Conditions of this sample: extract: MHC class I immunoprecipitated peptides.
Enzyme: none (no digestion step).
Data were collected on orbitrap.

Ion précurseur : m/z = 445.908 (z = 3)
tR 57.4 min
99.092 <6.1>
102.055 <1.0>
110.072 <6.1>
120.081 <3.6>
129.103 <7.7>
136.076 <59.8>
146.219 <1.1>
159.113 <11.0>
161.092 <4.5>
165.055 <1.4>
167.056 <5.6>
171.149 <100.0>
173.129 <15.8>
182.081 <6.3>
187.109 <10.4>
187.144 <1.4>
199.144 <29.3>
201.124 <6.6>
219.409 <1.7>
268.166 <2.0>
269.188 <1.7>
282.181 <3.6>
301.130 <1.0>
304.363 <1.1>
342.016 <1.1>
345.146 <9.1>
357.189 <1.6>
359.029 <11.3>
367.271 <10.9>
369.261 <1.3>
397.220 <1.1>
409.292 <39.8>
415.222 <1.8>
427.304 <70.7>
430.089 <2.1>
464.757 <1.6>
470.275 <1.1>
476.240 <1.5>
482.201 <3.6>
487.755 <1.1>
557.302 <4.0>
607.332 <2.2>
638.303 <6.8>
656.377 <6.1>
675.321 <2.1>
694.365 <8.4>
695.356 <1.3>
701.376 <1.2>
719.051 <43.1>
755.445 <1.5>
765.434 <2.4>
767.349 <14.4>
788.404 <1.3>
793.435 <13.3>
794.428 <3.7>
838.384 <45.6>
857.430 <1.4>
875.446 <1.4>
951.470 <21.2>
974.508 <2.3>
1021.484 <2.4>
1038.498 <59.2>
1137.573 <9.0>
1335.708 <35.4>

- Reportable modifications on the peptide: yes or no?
  None.

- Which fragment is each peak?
  182.08 [y1 +Y], 345.15 [y2 +Y], 482.20 [y3 +H], 638.30 [y4 +R], 767.35 [y5 +E], 838.38 [y6 +A], 951.47 [y7 +L], 476.24 [y7^2], 1038.50 [y8 +S], 1137.57 [y9 +V], 199.14 [b2 +VV], 1021.48 [y8-NH3], 171.15 [a2], 1335.71 [p], 159.11 [internal VS-CO], 173.13 [internal SL-CO], 187.11 [internal VS], 201.12 [internal SL], 301.13 [internal HY], 357.19 [internal AER], 470.28 [internal LAER], 102.06 [imm(E)], 110.07 [imm(H)], 136.08 [imm(Y)]

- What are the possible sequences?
  - VVVSLAERHYY	99%